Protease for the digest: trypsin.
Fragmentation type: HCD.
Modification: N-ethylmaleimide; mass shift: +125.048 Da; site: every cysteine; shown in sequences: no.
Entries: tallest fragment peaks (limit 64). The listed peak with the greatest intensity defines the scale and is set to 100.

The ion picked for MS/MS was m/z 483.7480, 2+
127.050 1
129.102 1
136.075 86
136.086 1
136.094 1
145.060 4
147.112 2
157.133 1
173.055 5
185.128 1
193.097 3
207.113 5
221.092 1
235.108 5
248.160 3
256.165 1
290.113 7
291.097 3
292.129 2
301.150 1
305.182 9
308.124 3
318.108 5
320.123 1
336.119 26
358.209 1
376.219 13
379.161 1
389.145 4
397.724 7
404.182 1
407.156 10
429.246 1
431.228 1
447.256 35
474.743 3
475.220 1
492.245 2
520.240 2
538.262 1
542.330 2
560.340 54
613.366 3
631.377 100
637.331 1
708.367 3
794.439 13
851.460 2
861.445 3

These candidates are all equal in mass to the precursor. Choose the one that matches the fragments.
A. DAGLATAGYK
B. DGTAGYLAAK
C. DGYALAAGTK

C, namely DGYALAAGTK.

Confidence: confident
Peaks accounted for:
ion	m/z
y1-H2O	129.102
immonium Y	136.075
a2	145.060
y1	147.112
internal AL-CO	157.133
b2	173.055
internal AL	185.128
internal GY-CO	193.097
internal YA-CO	207.113
internal GY	221.092
internal YA	235.108
y2	248.160
internal ALA	256.165
internal GYA	292.129
internal AAGT	301.150
y3	305.182
a3	308.124
b3-H2O	318.108
b3	336.119
y4-H2O	358.209
y4	376.219
a4	379.161
b4-H2O	389.145
y8++	397.724
b4	407.156
y5-H2O	429.246
y5	447.256
prec-H2O++	474.743
a5	492.245
b5	520.240
y6-H2O	542.330
y6	560.340
y7-H2O	613.366
y7	631.377
y8	794.439
y9	851.460